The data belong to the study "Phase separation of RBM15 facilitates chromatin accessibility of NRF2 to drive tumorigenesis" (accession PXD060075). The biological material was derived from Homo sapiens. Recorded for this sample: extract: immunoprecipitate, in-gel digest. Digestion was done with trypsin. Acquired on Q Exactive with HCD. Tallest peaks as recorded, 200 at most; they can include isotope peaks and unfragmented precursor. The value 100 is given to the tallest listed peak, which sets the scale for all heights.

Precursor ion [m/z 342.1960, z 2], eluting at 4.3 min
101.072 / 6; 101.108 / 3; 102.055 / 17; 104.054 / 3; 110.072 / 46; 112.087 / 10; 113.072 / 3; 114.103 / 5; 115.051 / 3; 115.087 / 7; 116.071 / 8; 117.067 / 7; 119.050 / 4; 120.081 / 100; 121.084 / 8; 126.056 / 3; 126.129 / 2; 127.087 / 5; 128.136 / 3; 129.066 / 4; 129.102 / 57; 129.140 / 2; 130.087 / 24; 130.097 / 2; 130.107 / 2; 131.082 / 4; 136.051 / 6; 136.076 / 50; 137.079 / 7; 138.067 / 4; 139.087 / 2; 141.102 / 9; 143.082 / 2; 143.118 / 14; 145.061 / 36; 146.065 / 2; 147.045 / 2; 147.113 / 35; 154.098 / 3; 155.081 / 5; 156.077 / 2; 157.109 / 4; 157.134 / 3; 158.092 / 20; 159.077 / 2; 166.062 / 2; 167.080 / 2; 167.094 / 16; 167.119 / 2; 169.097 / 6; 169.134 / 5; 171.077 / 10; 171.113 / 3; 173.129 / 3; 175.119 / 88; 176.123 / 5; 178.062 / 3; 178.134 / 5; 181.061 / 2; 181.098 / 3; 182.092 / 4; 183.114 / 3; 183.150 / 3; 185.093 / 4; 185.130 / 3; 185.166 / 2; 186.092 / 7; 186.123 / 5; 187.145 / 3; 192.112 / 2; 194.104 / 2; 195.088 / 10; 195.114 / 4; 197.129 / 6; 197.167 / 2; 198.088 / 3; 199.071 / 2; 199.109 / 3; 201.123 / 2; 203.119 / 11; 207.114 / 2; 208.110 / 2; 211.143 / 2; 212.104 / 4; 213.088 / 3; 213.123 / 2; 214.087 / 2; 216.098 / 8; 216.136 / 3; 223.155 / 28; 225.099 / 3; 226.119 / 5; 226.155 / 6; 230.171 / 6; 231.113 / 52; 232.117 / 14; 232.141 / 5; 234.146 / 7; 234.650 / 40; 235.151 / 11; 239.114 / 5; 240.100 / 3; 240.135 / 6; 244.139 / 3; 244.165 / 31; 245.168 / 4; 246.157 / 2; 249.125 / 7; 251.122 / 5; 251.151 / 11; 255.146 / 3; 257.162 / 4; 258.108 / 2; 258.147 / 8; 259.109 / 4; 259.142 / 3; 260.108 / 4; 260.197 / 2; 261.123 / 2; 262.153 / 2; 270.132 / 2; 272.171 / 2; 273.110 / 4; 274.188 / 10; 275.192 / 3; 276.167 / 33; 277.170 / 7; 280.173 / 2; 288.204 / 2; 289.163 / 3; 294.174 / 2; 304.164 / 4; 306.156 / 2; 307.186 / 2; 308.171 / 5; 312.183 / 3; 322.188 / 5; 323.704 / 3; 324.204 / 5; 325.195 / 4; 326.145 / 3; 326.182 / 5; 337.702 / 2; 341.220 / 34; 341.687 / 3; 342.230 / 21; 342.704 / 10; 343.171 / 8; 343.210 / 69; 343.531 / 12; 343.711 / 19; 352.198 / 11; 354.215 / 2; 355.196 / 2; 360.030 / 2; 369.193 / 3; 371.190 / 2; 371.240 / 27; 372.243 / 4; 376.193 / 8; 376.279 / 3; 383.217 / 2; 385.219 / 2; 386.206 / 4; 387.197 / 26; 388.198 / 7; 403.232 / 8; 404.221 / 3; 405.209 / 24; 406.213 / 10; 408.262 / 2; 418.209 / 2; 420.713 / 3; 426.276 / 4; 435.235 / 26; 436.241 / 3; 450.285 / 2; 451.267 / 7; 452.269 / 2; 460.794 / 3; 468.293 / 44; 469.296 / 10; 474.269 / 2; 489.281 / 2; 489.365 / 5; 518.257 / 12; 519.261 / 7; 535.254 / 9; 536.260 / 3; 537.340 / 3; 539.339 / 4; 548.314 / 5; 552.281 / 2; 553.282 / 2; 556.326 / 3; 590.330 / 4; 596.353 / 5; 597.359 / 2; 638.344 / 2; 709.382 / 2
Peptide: SGAPPVR (near certain, 98%)
PTMs: none
Elemental formula: C29H50N10O9
Precursor error: +1.8 ppm
Share of listed intensity explained: 21%
Bond coverage: 6 of 6
Source protein: Nucleoporin NUP35 (NUP35, Q8NFH5)
Location: 86-92
Protein's organism: Homo sapiens
Residues the ladder does not order: none
Labelled peaks: 112.087 Imm-R-NH3 | 117.067 a2 | 145.061 b2 | 146.065 b2 isotope | 157.109 y1-H2O | 158.092 y1-NH3 | 175.119 y1 | 176.123 y1 isotope | 198.088 b3-H2O | 216.098 b3 | 226.119 internal GAP | 234.650 y4 2+ | 235.151 y4 2+ isotope | 257.162 y2-NH3 | 274.188 y2 | 275.192 y2 isotope | 354.215 y3-NH3 | 371.240 y3 | 372.243 y3 isotope | 450.285 y4-H2O | 451.267 y4-NH3 | 452.269 y4-NH3 isotope | 468.293 y4 | 469.296 y4 isotope | 596.353 y6 | 597.359 y6 isotope